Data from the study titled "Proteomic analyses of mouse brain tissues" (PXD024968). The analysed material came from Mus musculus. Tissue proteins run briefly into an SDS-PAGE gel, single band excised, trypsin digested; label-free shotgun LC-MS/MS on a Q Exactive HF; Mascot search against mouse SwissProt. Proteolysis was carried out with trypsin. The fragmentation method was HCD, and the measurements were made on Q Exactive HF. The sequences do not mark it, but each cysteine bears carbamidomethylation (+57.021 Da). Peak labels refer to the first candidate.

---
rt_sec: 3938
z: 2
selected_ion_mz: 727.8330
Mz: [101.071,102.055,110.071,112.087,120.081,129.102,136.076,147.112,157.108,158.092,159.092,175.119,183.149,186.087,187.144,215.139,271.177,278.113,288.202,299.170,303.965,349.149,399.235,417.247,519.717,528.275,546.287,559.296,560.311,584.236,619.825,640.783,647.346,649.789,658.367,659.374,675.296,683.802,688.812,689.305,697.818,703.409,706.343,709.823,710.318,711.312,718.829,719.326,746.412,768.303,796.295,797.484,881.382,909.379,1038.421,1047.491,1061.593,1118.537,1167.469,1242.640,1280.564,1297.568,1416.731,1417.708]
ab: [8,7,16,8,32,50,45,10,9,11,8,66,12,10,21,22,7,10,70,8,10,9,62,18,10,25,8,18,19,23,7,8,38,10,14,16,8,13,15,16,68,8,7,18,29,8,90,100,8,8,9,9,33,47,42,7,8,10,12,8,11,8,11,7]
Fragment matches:
y1 175.119
y2 288.202
y3 417.247
y4 546.287
y5 659.374
b2 186.087
b3 299.170
b7 796.295
b8 909.379
b9 1038.421
b10 1167.469
y1-H2O 157.108
y3-H2O 399.235
y4-H2O 528.275
y11-NH3(2+) 683.802
a2 158.092
a3 271.177
a7 768.303
a8 881.382
parent-H2O(2+) 718.829
parent-NH3(2+) 719.326
imm(Q) 101.071
imm(E) 102.055
imm(R-NH3) 112.087
Peptide call: ANLMQAEIEELR with a calcium ion in place of two protons (+37.947 Da); the site is not settled (confidence 0.90)
Protein match: Myosin-4 (Myh4, Q5SX39)
Location: 1682-1693
Measured neutral mass: 1453.651 Da